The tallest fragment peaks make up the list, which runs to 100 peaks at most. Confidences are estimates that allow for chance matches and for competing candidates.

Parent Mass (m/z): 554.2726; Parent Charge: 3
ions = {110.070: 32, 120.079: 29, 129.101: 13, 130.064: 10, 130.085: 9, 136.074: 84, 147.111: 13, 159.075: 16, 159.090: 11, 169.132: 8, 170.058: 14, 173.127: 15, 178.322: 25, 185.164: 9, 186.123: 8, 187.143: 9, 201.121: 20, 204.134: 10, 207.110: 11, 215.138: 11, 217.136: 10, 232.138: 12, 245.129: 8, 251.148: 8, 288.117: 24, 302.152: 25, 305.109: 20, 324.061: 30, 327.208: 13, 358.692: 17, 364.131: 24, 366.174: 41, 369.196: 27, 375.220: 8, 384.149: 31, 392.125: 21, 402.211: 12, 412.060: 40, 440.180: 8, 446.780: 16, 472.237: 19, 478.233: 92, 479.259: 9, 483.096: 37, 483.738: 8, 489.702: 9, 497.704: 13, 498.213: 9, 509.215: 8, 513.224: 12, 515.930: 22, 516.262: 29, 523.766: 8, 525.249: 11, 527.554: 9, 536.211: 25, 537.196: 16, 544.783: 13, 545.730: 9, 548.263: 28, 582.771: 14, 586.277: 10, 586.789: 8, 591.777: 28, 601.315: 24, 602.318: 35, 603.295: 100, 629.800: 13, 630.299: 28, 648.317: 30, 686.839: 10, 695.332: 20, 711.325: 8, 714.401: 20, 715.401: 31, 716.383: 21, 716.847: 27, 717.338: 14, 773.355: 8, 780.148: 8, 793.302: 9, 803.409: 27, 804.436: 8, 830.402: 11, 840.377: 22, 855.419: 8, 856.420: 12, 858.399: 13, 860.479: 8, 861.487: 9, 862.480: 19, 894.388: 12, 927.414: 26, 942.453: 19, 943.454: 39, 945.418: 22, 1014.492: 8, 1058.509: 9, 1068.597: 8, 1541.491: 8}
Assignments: Imm-H (110.070), Imm-F (120.079), Imm-Y (136.074), a2 (201.121), y2 (232.138), y5^2 (302.152), y6^2 (358.692), b3 (366.174), y3 (369.196), y7^2 (402.211), y12^3 (478.233), b4 (479.259), y8^2 (483.738), y13^3 (515.930), y4 (516.262), prec-H2O^3 (548.263), y10-H2O^2 (582.771), y5-NH3 (586.277), y10^2 (591.777), y5 (603.295), y11^2 (648.317), b6 (695.332), y6 (716.383), y12^2 (716.847), y7 (803.409), a7 (830.402), b7-H2O (840.377), b7 (858.399), b8-H2O (927.414), b8 (945.418), b9 (1058.509)
Proposed peptides:
- DIHIESYSLSFHGR (high)
Calculated mass: 1659.8005 Da
Precursor error: -2.7 ppm
Share of listed intensity explained: 46%
Bonds covered: 11 of 13
Observed mass: 1659.796 Da
Order taken from the database: E5-S6, G13-R14

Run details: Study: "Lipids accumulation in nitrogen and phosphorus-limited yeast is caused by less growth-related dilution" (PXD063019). The study's record names Yarrowia lipolytica and Rhodotorula toruloides. Experimental condition: strain: IFO0880; material: cells; method: label-free data-dependent acquisition, Orbitrap Fusion Lumos. Proteolysis: trypsin. The peptide ions were fragmented by HCD.